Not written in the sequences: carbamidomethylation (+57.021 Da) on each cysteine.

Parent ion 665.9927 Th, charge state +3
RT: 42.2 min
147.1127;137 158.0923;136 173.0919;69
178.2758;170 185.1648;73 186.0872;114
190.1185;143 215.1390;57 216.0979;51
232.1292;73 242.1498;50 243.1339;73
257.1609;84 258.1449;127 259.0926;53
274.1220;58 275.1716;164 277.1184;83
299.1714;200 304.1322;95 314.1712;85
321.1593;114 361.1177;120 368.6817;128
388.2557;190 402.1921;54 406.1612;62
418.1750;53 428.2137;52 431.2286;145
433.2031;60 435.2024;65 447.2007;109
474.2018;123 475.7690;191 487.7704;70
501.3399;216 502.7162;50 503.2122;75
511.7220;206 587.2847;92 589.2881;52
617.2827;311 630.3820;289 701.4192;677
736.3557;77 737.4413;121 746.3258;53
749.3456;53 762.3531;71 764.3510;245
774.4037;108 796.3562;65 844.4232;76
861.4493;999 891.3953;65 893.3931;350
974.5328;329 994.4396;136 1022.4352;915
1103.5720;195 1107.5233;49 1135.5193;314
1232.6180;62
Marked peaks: 147.1127 y1 +K; 275.1716 y2 +Q; 388.2557 y3 +L; 501.3399 y4 +L; 630.3820 y5 +E; 701.4192 y6 +A; 861.4493 y7 +C; 431.2286 y7^2; 974.5328 y8 +L; 487.7704 y8^2; 1103.5720 y9 +E; 1232.6180 y10 +E; 402.1921 b3 +MNR; 617.2827 b5 +SQ; 764.3510 b6 +F; 893.3931 b7 +E; 447.2007 b7^2; 1022.4352 b8 +E; 511.7220 b8^2; 1135.5193 b9 +L; 257.1609 y2-18; 258.1449 y2-17; 844.4232 y7-17; 502.7162 b8-18^2; 503.2122 b8-17^2; 589.2881 a5; 736.3557 a6; 994.4396 a8; 1107.5233 a9; 215.1390 int. EL-28; 216.0979 int. SQ; 242.1498 int. LQ; 243.1339 int. EL; 259.0926 int. EE; 274.1220 int. LC; 277.1184 int. FE; 314.1712 int. AEL; 361.1177 int. CAE; 406.1612 int. FEE; 474.2018 int. ELCA
Best match: MNRSQFEELCAELLQK
Reliability: 0.99
Lower-ranked matches: n/a
Chemical formula: C84H138N24O28S2
Monoisotopic mass: 1994.9554 Da
Precursor error: +0.4 ppm
Bonds covered: 12 of 15
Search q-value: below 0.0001
Measured neutral mass: 1994.956 Da
Stretches of unproven order: M1-R3, S4-Q5

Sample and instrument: The study's record names Homo sapiens and Mus musculus. PAC digest on HILIC beads (KingFisher) with trypsin; nanoLC on 25 cm Aurora C18 column, 70 min gradient; Orbitrap Fusion Lumos, DIA mode (45 windows). Experimental condition: genotype: JMJD5 catalytically dead mutant. Digestion protease: trypsin. Instrument: Orbitrap Fusion Lumos; fragmentation: HCD.